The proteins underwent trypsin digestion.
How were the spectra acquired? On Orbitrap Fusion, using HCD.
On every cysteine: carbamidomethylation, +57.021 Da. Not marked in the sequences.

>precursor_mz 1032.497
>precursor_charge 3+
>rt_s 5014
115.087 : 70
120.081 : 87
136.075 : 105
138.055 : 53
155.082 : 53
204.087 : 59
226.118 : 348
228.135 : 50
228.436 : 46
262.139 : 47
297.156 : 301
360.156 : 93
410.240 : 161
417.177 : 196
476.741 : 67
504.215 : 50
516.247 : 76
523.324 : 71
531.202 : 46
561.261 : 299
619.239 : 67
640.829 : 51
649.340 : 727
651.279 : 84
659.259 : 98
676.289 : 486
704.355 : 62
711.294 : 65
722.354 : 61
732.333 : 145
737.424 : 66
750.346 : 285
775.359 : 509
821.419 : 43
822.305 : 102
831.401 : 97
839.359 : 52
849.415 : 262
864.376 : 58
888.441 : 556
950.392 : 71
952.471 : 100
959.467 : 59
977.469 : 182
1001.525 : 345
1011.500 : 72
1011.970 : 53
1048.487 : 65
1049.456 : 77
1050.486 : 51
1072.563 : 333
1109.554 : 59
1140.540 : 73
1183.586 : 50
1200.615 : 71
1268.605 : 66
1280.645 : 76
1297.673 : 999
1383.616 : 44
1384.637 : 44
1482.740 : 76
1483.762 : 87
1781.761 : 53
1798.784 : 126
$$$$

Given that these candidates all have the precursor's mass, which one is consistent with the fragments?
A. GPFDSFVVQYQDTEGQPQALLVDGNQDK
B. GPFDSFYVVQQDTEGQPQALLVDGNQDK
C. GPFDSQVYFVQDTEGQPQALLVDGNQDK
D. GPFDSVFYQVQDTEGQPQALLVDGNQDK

Answer: A, GPFDSFVVQYQDTEGQPQALLVDGNQDK. Matches (b and y ions) = 22 for A, 19 for B, 18 for C and 19 for D.

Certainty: 0.90
Matched peaks: F immonium = 120.081, Y immonium = 136.075, b2 = 155.082, QP internal = 226.118, VQ internal = 228.135, y2 = 262.139, PQA internal = 297.156, PFD internal = 360.156, PQAL internal = 410.240, b4 = 417.177, b5 = 504.215, PQALL internal = 523.324, y5 = 561.261, y12-17(2+) = 640.829, y12(2+) = 649.340, b6 = 651.279, y6-17 = 659.259, y6 = 676.289, y13-18(2+) = 704.355, a7 = 722.354, b7-18 = 732.333, b7 = 750.346, y7 = 775.359, a8 = 821.419, b8-18 = 831.401, b8 = 849.415, y8 = 888.441, b9-18 = 959.467, b9 = 977.469, y9 = 1001.525, y10 = 1072.563, b10 = 1140.540, y11-17 = 1183.586, y11 = 1200.615, b11 = 1268.605, y12-17 = 1280.645, y12 = 1297.673, b12 = 1383.616, y14 = 1482.740, b16-17 = 1781.761, b16 = 1798.784